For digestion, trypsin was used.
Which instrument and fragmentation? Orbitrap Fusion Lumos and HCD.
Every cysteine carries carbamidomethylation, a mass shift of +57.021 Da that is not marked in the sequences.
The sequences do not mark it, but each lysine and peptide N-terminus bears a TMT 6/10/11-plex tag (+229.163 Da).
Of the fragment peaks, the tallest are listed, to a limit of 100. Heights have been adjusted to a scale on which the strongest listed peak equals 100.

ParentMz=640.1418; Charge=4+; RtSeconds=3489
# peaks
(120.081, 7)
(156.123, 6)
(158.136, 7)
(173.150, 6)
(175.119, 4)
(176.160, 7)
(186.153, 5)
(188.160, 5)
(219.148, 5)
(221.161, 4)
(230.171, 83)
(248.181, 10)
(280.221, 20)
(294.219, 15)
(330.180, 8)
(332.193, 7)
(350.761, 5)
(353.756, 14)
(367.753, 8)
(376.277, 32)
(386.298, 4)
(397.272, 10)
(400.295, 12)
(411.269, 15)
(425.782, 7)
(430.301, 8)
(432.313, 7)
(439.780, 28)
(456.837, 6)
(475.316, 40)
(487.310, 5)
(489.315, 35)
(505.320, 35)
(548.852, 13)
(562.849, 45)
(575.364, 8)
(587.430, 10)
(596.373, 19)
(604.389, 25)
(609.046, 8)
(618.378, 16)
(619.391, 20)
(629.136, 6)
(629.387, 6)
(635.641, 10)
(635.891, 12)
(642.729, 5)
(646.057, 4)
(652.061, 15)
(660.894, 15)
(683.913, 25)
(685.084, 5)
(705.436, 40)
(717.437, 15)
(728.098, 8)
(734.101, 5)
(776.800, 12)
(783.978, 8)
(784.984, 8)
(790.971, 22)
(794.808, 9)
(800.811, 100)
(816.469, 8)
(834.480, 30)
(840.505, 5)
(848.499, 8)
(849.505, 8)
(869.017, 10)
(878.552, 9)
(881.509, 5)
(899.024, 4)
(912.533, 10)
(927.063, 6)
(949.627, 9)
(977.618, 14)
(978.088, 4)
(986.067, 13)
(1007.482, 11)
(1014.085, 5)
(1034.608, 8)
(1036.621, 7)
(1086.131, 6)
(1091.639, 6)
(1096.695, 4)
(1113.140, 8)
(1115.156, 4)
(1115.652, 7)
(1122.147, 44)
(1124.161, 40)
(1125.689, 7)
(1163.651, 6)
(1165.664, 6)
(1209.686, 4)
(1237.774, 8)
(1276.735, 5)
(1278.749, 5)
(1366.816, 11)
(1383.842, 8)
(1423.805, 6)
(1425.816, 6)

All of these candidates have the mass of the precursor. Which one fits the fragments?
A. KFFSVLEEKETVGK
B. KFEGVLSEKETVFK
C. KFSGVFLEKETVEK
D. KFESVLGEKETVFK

Select C (KFSGVFLEKETVEK).

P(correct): 0.99
Assignments:
- y1 +K, 376.28
- y2 +E, 505.32
- y3 +V, 604.39
- y4 +T, 705.44
- y5 +E, 834.48
- y6^2 +K, 596.37
- y7^2 +E, 660.89
- y8^2 +L, 717.44
- y9^2 +F, 790.97
- y10^2 +V, 840.51
- y11^2 +G, 869.02
- y12^2 +S, 912.53
- y13^2 +F, 986.07
- b1 +K, 587.43
- b1^2, 294.22
- b2^2 +F, 367.75
- b3^2 +S, 411.27
- b4 +G, 878.55
- b4^2, 439.78
- b5 +V, 977.62
- b5^2, 489.32
- b6^2 +F, 562.85
- b7 +L, 1237.77
- b7^2, 619.39
- b8 +E, 1366.82
- b8^2, 683.91
- b9^3 +K, 575.36
- b10^2 +E, 927.06
- b10^3, 618.38
- b11^3 +T, 652.06
- b12^3 +V, 685.08
- b13^2 +E, 1091.64
- b13^3, 728.10
- y2-H2O, 487.31
- y5-H2O, 816.47
- a5, 949.63
- p-H2O^4, 635.64
- p-NH3^4, 635.89
- imm F, 120.08
- intact tag, 230.17